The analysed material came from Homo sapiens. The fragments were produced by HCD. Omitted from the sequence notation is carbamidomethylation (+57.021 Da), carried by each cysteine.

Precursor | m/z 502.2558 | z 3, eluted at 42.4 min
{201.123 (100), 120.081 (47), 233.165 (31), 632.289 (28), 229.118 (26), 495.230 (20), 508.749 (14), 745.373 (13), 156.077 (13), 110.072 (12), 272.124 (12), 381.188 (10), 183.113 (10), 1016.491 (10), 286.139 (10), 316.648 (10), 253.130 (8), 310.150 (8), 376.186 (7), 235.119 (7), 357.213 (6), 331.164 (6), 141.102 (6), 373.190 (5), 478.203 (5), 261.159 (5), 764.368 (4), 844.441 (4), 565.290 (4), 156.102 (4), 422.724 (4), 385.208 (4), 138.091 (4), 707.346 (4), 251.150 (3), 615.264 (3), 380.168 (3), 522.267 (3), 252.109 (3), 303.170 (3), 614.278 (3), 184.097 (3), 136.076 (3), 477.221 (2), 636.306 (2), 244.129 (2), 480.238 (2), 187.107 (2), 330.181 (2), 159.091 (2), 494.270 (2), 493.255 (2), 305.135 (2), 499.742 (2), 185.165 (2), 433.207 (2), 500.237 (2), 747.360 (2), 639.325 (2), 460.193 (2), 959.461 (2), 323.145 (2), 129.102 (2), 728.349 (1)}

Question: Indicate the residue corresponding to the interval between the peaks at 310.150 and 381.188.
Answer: Subtraction gives 71.038, which matches the residue mass of alanine (A) (71.037).

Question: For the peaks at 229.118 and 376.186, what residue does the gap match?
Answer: They sit 147.068 apart, and that matches phenylalanine (F) (residue mass 147.068).

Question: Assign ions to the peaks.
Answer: 201.123: a2, 120.081: imm F, 233.165: internal LF-CO, 632.289: y6, 229.118: b2, 495.230: y5, 508.749: y10^2, 745.373: y7, 156.077: y1, 110.072: imm H, 272.124: internal GDV, 381.188: y4, 1016.491: y10, 286.139: internal IGD, 316.648: y6^2, 253.130: y2, 310.150: y3, 376.186: b3, 235.119: y2-H2O, 373.190: y7^2, 478.203: y5-NH3, 261.159: internal LF, 844.441: y8, 565.290: y11^2, 422.724: y8^2, 385.208: internal IGDV, 251.150: internal IH, 615.264: y6-NH3, 380.168: internal HNAG, 252.109: internal HN, 480.238: y9^2, 499.742: y10-H2O^2, 433.207: internal FIGD, 500.237: y10-NH3^2, 959.461: y9, 323.145: internal HNA, 728.349: y7-NH3

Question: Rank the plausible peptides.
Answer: DLFIGDVIHNAGPH (confident, 99%)

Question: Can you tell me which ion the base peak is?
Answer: The annotation at m/z 201.123 is a2, which stands for the first 2 residues (DL), charge 1+, minus CO.

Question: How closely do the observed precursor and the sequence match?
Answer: Referenced to the computed m/z of 502.2563, the error is -1.0 ppm.

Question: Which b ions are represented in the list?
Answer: b2 and b3.